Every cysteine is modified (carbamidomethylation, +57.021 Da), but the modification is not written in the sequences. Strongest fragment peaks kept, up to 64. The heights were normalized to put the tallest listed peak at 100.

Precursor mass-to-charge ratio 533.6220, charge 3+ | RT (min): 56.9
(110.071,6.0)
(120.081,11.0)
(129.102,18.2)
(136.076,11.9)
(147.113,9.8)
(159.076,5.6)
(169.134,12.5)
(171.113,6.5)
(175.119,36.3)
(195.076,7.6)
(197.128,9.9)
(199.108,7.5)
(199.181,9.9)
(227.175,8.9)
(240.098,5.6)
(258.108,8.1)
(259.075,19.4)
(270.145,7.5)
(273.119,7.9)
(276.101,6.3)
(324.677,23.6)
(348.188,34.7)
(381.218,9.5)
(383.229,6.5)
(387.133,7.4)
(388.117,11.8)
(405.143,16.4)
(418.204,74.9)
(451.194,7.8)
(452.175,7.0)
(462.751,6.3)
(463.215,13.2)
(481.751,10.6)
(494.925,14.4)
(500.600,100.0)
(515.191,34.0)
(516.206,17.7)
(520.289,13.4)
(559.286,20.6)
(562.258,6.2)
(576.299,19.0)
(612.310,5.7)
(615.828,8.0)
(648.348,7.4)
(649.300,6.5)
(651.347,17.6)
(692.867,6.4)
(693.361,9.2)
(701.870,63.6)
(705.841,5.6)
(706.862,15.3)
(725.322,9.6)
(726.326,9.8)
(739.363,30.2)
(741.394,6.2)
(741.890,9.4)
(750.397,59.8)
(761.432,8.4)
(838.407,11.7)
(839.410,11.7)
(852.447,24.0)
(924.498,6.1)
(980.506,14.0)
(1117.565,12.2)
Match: VPTAIHQLYLDSNK, very high
Mods: none | Elemental formula: C72H115N19O22 | Calculated mass: 1597.8464 Da | Precursor mass error: -1.4 ppm | Backbone bonds with an ion: 12 of 13 | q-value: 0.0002 | Taxon: Homo sapiens | Residues whose order the peaks leave open: S12-N13
Fragment matches:
| m/z | ion |
|---|---|
| 110.07 | imm H |
| 129.10 | y1-H2O+ |
| 136.08 | imm Y |
| 147.11 | y1+ |
| 169.13 | a2+ |
| 197.13 | b2+ |
| 270.15 | int PTA |
| 348.19 | y3+ |
| 383.23 | int PTAI |
| 463.22 | y4+ |
| 481.75 | y8-H2O++ |
| 500.60 | y13+++ |
| 520.29 | int PTAIH |
| 559.29 | y9++ |
| 576.30 | y5+ |
| 615.83 | y10++ |
| 648.35 | int PTAIHQ |
| 651.35 | y11++ |
| 692.87 | y12-H2O++ |
| 693.36 | y12-NH3++ |
| 701.87 | y12++ |
| 739.36 | y6+ |
| 741.39 | y13-H2O++ |
| 741.89 | y13-NH3++ |
| 750.40 | y13++ |
| 852.45 | y7+ |
| 980.51 | y8+ |
| 1117.57 | y9+ |

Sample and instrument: The sample was obtained from Homo sapiens. Spatial proteomics of human lumbar intervertebral discs from a young and an aged cadaver, sampling 11 locations (outer and inner annulus fibrosus, nucleus pulposus and transition zone) across three disc levels to build a reference proteome and describe age-related changes. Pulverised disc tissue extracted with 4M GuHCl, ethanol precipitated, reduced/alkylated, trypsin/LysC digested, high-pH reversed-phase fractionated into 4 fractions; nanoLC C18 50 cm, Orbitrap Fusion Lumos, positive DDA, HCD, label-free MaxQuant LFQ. Protease: trypsin. Instrument: Orbitrap Fusion Lumos, HCD.